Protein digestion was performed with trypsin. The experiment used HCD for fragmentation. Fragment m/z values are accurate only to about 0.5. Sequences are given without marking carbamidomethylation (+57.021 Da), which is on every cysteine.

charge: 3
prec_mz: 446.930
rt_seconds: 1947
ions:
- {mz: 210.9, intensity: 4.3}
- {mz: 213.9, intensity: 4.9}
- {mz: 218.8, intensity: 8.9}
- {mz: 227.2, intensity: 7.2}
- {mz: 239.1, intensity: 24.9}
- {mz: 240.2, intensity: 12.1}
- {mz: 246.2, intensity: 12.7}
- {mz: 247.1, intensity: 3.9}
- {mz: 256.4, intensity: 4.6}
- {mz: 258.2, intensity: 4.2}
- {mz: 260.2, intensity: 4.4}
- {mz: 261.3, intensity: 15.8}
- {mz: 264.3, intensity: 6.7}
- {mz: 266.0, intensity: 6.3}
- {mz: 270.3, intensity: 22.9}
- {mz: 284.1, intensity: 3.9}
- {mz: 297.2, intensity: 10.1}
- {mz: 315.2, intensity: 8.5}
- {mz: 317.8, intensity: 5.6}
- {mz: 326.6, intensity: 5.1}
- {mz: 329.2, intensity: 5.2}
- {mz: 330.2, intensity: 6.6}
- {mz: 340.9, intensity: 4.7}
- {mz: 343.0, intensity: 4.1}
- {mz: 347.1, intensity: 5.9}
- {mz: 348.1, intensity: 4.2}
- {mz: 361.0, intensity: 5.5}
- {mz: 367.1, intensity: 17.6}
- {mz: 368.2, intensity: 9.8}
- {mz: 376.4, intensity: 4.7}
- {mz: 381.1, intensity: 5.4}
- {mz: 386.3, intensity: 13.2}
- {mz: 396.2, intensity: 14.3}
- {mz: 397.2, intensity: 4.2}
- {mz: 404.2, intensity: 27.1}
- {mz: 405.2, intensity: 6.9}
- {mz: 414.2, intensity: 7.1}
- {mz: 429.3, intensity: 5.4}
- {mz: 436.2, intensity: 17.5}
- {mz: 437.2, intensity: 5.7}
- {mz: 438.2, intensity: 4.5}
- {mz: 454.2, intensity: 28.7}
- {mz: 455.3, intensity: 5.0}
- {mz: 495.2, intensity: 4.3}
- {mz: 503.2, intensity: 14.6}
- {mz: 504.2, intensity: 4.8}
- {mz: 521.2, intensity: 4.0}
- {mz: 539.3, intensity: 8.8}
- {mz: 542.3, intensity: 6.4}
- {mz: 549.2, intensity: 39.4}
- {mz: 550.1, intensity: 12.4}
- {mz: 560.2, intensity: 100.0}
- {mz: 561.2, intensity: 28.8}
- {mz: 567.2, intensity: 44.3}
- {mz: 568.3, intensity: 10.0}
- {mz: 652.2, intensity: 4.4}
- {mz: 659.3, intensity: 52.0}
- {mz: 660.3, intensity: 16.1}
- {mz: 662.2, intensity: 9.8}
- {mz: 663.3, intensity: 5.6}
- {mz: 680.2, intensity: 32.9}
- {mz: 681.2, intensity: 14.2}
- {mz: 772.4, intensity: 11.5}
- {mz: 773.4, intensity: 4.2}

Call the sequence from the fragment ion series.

At charge 3+, a precursor m/z of 446.930 gives a neutral mass of 1337.768 Da.

Starting from water plus a proton (19.018), the y series reads from the C-terminus:
y2 246.2: +227.2 = possibly A + R, or K/Q + V, or L/I + N (order not shown)
y3 347.1: +100.9 = T
y4 404.2: +57.1 = G
y5 503.2: +99.0 = V
y6 560.2: +57.0 = G
y7 659.3: +99.1 = V
y8 772.4: +113.1 = L/I
Between the last y ion and the whole peptide (MH+): 566.4 = an unassigned stretch

b series, reading in from the N-terminus, initial value a proton (1.007):
b2 239.1: +238.1 = possibly H + T (order not shown)
b3 367.1: +128.0 = K/Q
b4 454.2: +87.1 = S
b5 567.2: +113.0 = L/I
b6 680.2: +113.0 = L/I

Partial sequence: (238.1 Da)(K/Q)SLLVGVGT(227.2 Da). Mass does not tell L from I, so L stands for either.

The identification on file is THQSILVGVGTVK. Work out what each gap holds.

238.1 Da is TH, whose residues add up to 238.107.
227.2 Da is VK, whose residues add up to 227.163.
Peptide mass: 1337.767 Da (calculated).

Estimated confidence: near certain
Labelled peaks: 239.1 [b2], 246.2 [y2], 329.2 [y3-H2O], 347.1 [y3], 367.1 [b3], 404.2 [y4], 405.2 [y4 M+1], 436.2 [b4-H2O], 454.2 [b4], 455.3 [b4 M+1], 503.2 [y5], 504.2 [y5 M+1], 549.2 [b5-H2O], 550.1 [b5-H2O M+1], 560.2 [y6], 561.2 [y6 M+1], 567.2 [b5], 568.3 [b5 M+1], 659.3 [y7], 660.3 [y7 M+1], 680.2 [b6], 681.2 [b6 M+1], 772.4 [y8], 773.4 [y8 M+1]